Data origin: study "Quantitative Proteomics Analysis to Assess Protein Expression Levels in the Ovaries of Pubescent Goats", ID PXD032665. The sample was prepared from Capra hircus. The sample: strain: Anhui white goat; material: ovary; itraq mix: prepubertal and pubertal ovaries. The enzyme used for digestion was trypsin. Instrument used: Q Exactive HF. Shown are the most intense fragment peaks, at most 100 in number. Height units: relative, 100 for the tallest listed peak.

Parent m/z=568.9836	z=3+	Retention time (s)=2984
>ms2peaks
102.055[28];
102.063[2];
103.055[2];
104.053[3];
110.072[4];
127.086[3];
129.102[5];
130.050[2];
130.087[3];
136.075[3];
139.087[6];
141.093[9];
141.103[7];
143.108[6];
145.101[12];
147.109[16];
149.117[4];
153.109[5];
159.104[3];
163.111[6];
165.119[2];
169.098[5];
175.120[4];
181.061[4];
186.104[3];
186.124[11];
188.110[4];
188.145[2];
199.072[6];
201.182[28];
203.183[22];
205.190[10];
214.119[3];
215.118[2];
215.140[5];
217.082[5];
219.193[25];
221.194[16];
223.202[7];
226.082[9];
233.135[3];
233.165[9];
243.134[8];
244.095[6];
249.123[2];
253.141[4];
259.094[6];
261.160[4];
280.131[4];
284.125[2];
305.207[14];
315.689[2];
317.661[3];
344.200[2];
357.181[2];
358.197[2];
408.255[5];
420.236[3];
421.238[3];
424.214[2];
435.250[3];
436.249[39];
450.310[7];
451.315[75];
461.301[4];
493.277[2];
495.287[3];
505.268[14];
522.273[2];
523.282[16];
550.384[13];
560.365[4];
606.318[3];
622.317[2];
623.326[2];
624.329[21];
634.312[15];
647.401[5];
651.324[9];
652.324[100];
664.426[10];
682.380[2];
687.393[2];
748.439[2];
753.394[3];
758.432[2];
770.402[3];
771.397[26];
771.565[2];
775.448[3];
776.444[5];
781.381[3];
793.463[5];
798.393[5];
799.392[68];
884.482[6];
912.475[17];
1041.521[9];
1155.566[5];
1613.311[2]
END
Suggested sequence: [iTRAQ8plex]-MSEFLENVK[iTRAQ8plex]
Probability: 0.99
Mods: an iTRAQ 8-plex tag on the N-terminus and an iTRAQ 8-plex tag on K9 | Molecular formula: C62[13C]14H125N17[15N]2O22S | Monoisotopic mass: 1703.9378 Da | Mass error: -5.2 ppm | Backbone bonds with an ion: 8 of 8 | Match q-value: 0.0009 | Observed mass: 1703.929 Da | Order not shown by the fragments: none
Fragment annotation: 102.06 = immonium E | 104.05 = immonium M | 186.12 = internal-NV-CO | 199.07 = internal-SE-H2O | 214.12 = internal-NV | 217.08 = internal-SE | 233.17 = internal-FL-CO | 243.13 = internal-LE | 261.16 = internal-FL | 408.26 = a1 | 436.25 = b1 | 451.32 = y1 | 495.29 = a2 | 505.27 = b2-H2O | 523.28 = b2 | 550.38 = y2 | 624.33 = a3 | 634.31 = b3-H2O | 647.40 = y3-NH3 | 652.32 = b3 | 664.43 = y3 | 771.40 = a4 | 776.44 = y4-NH3 | 781.38 = b4-H2O | 793.46 = y4 | 799.39 = b4 | 884.48 = a5 | 912.48 = b5 | 1041.52 = b6 | 1155.57 = b7